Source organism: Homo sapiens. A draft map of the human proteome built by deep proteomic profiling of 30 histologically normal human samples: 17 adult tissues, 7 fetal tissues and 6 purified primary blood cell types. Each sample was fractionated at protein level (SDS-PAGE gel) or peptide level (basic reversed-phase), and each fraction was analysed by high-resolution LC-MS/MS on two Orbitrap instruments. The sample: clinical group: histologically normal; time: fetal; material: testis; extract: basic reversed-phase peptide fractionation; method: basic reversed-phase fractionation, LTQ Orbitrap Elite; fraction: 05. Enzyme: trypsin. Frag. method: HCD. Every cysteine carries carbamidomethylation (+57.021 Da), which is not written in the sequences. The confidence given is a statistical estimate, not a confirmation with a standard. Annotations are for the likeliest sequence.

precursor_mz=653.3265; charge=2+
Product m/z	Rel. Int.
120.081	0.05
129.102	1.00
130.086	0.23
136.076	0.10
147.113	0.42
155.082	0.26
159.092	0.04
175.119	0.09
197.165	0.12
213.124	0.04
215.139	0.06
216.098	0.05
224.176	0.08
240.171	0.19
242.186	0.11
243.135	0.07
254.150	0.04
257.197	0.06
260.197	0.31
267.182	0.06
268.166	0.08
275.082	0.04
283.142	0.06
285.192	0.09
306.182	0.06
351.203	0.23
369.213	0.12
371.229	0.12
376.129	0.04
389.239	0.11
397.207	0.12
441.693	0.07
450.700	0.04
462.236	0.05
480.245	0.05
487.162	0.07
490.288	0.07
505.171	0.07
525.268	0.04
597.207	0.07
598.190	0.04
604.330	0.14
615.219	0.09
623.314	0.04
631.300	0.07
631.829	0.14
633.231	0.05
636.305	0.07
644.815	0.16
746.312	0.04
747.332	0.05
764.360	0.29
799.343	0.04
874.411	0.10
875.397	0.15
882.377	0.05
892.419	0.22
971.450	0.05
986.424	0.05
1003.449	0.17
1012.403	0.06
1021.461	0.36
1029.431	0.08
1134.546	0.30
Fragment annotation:
147.113,y1 +K
260.197,y2 +L
389.239,y3 +E
490.288,y4 +T
604.330,y5 +N
764.360,y6 +C
892.419,y7 +Q
1021.461,y8 +E
1134.546,y9 +L
285.192,b2 +(+43.01)-KL
129.102,y1-H2O
130.086,y1-NH3
242.186,y2-H2O
371.229,y3-H2O
747.332,y6-NH3
874.411,y7-H2O
875.397,y7-NH3
1003.449,y8-H2O
267.182,b2-H2O
268.166,b2-NH3
397.207,b3-NH3
525.268,b4-NH3
799.343,b6-NH3
450.700,b7-NH3++
1029.431,b8-NH3
257.197,a2
644.815,precursor-NH3++
215.139,LE-CO internal
216.098,NT internal
243.135,LE internal
275.082,CN internal
376.129,CNT internal
505.171,CNTE internal
Assignment: (+43.01)-KLEQCNTELK
Confidence in the match: 99%
Modifications: carbamylation on the N-terminus; Intensity explained: 67%; Bond coverage: 9 of 9; From protein: Structural maintenance of chromosomes protein 3 (SMC3, Q9UQE7); Location: 968-977; Species: Homo sapiens